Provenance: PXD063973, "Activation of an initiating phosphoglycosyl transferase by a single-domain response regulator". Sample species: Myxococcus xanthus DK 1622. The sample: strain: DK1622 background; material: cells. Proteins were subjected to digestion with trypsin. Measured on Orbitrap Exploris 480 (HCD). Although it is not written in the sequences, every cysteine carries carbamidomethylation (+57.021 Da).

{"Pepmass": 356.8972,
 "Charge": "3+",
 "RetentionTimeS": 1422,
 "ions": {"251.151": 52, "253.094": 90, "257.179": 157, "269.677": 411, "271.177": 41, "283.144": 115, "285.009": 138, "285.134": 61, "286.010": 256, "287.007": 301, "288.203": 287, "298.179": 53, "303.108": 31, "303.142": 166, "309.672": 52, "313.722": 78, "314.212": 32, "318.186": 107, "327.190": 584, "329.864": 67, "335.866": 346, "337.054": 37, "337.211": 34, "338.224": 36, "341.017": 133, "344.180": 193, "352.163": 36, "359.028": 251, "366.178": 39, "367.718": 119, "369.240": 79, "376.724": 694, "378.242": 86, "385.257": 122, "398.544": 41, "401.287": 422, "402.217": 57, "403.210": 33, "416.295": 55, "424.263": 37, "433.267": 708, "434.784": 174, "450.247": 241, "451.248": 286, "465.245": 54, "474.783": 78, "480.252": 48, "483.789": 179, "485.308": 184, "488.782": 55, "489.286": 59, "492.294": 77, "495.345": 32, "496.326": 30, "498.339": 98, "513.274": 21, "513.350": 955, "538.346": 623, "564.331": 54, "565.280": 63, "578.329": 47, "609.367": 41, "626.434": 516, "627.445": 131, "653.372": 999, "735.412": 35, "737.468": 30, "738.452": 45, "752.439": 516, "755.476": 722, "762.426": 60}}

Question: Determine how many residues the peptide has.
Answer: 9 residues in total.

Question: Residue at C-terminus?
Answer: K, that is, lysine.

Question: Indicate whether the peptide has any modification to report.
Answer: Modifications to report: none.

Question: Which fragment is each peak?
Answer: 416.295 y_3+, 513.350 y_4+, 257.179 y_4++, 626.434 y_5+, 313.722 y_5++, 755.476 y_6+, 378.242 y_6++, 434.784 y_7++, 485.308 y_8++, 496.326 y_4-NH3+, 737.468 y_6-H2O+, 738.452 y_6-NH3+, 369.240 y_6-H2O++, 344.180 int(TLE)

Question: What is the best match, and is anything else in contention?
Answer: VTLELPLRK
Conf.: almost certain
Probable second peptide in the scan: TTLVDHLLR (3+, m/z 356.54): 288.203 y_2+, 401.287 y_3+, 538.346 y_4+, 653.372 y_5+, 752.439 y_6+